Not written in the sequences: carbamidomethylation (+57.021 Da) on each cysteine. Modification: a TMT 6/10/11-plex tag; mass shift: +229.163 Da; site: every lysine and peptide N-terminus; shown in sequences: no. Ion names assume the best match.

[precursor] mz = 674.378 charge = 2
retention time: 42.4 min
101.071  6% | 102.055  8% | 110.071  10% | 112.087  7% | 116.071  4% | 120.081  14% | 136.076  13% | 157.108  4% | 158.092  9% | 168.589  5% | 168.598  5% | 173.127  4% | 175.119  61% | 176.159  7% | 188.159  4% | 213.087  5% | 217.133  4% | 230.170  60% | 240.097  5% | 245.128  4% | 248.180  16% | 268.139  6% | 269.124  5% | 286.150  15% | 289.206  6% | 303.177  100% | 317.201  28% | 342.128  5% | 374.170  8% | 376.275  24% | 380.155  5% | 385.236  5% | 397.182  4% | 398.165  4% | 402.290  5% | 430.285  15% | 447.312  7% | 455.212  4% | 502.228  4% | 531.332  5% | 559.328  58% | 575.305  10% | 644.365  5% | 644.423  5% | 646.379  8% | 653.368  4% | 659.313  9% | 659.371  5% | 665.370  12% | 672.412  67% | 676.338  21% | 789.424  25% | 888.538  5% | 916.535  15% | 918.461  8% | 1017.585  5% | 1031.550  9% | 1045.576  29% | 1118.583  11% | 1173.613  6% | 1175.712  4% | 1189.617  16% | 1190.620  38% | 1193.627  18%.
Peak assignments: 101.07 is imm. Q; 102.06 is imm. E; 112.09 is imm. R-NH3; 120.08 is imm. F; 157.11 is y1-H2O+; 158.09 is y1-NH3+; 175.12 is y1+; 217.13 is internal PF-CO; 230.17 is tag ion; 245.13 is internal PF; 286.15 is y2-NH3+; 289.21 is a1+; 303.18 is y2+; 317.20 is b1+; 374.17 is internal PFE; 402.29 is a2+; 430.29 is b2+; 502.23 is internal PFEQ; 531.33 is a3+; 559.33 is b3+; 659.31 is y5-NH3+; 665.37 is parent-H2O++; 672.41 is b4+; 676.34 is y5+; 789.42 is y6+; 888.54 is a6+; 916.54 is b6+; 918.46 is y7+; 1017.59 is a7+; 1031.55 is y8+; 1045.58 is b7+
Rank 1: SLELPFEQR
Certainty: 99%
Modifications: only the fixed ones
Monoisotopic mass: 1346.7397 Da
Cleavages seen: 7 of 8
Order taken from the database: P5-F6

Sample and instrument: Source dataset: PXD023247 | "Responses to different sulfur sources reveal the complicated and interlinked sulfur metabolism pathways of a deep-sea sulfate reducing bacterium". This sample is of Oceanidesulfovibrio marinus origin. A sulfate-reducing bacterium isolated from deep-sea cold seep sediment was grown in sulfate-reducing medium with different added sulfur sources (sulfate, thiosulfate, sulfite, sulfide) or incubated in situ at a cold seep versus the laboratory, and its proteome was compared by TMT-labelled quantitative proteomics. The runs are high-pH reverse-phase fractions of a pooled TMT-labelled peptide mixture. Conditions of this sample: run type: fraction series; strain: CS1; material: cells. Proteins were proteolysed with trypsin. Instrument: Q Exactive Plus; fragmentation: HCD.